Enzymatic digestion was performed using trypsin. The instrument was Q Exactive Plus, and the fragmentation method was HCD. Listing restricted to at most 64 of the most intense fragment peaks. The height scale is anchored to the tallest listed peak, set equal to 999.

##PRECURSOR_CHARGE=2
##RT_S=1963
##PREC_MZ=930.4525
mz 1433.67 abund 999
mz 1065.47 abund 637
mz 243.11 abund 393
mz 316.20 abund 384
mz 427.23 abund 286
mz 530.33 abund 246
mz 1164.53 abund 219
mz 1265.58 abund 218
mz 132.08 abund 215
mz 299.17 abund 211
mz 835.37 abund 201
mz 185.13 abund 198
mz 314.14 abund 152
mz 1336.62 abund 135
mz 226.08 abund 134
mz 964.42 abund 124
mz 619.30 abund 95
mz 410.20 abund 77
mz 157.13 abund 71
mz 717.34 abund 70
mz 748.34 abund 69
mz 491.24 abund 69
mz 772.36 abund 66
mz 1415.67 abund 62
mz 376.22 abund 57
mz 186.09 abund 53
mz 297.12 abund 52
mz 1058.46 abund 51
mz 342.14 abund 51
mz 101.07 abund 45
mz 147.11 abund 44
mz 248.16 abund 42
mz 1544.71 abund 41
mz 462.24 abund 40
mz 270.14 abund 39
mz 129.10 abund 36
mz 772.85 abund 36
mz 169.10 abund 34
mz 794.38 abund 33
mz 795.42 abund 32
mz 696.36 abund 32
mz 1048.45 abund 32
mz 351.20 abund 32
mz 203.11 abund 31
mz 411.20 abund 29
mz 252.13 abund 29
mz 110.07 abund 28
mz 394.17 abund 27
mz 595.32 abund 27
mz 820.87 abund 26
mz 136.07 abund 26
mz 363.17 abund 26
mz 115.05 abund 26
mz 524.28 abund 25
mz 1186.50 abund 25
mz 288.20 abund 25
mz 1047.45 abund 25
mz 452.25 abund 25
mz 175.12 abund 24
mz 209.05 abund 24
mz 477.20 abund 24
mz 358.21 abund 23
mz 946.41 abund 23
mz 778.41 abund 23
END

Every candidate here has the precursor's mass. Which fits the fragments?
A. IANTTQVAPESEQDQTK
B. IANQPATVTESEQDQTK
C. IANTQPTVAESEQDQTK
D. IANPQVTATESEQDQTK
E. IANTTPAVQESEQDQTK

The answer is B. Compare the matched b and y ions: 10 for A, 20 for B, 10 for C, 13 for D and 10 for E.

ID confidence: high
Fragment ions: 147.11: y(1), 248.16: y(2), 376.22: y(3), 491.24: y(4), 619.30: y(5), 748.34: y(6), 835.37: y(7), 964.42: y(8), 1065.47: y(9), 1164.53: y(10), 1265.58: y(11), 1336.62: y(12), 1433.67: y(13), 717.34: y(13)++, 185.13: b(2), 299.17: b(3), 427.23: b(4), 524.28: b(5), 595.32: b(6), 696.36: b(7), 129.10: y(1)-H2O, 358.21: y(3)-H2O, 946.41: y(8)-H2O, 1047.45: y(9)-H2O, 1048.45: y(9)-NH3, 1415.67: y(13)-H2O, 772.36: y(14)-H2O++, 772.85: y(14)-NH3++, 410.20: b(4)-NH3, 778.41: b(8)-NH3, 157.13: a(2), 169.10: internal-PA, 186.09: internal-AN, 243.11: internal-NQ, 252.13: internal-PAT-H2O, 270.14: internal-PAT, 314.14: internal-ANQ, 411.20: internal-ANQP, 101.07: imm(Q)